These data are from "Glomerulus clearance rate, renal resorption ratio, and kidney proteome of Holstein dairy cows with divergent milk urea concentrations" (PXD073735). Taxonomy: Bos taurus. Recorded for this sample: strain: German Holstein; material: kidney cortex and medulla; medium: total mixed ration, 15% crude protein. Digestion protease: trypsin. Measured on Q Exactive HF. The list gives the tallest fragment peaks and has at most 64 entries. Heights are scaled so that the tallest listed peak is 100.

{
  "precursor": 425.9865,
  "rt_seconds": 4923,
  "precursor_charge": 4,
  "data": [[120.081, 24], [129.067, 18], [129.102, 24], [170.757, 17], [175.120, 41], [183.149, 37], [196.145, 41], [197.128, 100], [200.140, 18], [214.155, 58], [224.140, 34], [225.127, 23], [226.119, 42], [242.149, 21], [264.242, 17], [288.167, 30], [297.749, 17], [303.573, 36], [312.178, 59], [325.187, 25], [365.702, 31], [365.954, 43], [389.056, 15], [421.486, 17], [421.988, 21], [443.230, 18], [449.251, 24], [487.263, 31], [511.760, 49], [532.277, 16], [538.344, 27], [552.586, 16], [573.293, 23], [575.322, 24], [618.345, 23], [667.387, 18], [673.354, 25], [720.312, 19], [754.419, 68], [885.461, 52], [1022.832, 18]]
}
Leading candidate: QLPQVLHMSELLHR
Estimated confidence: 99%
Modifications: none | Precursor mass error: -1.4 ppm | Matched intensity: 58% | Backbone bonds with an ion: 8 of 13 | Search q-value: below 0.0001 | Protein match: SKI2 subunit of superkiller complex (SKIC2, A0ABI0P467) | Protein positions: 617-630
Annotated peaks: 175.12 = y1, 312.18 = y2, 538.34 = y4, 667.39 = y5, 754.42 = y6, 885.46 = y7, 443.23 = y7++, 511.76 = y8++, 487.26 = y12+++, 365.70 = y12++++, 242.15 = b2, 325.19 = y5-H2O++, 673.35 = y11-NH3++, 224.14 = b2-H2O, 225.13 = b2-NH3, 449.25 = b4-H2O, 573.29 = b10-H2O++, 214.16 = a2, 421.49 = precursor-H2O++++, 226.12 = int(PQ), 365.95 = y12++++ isotope